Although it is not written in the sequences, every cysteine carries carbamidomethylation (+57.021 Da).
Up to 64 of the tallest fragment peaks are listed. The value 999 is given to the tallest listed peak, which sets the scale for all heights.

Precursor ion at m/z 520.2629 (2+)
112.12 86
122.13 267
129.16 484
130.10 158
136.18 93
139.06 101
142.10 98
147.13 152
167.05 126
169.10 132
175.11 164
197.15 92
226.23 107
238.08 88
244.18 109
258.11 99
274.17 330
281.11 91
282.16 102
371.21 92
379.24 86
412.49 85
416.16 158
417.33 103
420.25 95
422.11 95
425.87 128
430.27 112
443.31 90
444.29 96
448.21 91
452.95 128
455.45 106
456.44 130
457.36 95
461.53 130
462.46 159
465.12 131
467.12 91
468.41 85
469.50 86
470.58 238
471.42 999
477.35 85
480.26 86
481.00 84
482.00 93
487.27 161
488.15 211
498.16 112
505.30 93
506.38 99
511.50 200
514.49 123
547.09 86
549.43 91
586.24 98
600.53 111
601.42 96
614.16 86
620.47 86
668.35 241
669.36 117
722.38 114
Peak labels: 471.42 prec-H3PO4^2 | 129.16 y1-H2O | 511.50 prec-H2O^2 | 147.13 y1 | 371.21 b3 or y3 | 443.31 y5-H3PO4
Best candidate: QLEKAVS[Phospho]GK
Reliability: more likely than not, 70%

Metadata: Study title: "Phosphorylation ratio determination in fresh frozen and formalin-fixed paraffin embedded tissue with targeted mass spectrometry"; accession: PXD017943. The biological source of the sample is Homo sapiens. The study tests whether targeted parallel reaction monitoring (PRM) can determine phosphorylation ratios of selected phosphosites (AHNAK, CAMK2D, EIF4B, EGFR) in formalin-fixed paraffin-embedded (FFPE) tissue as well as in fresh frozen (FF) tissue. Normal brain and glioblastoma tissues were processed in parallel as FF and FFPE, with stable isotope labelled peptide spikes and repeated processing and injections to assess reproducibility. Experimental condition: material: formalin-fixed paraffin-embedded brain tissue; clinical group: normal brain. Instrument: Orbitrap Fusion Lumos. Fragments were measured at unit resolution, so match them within 0.5 m/z.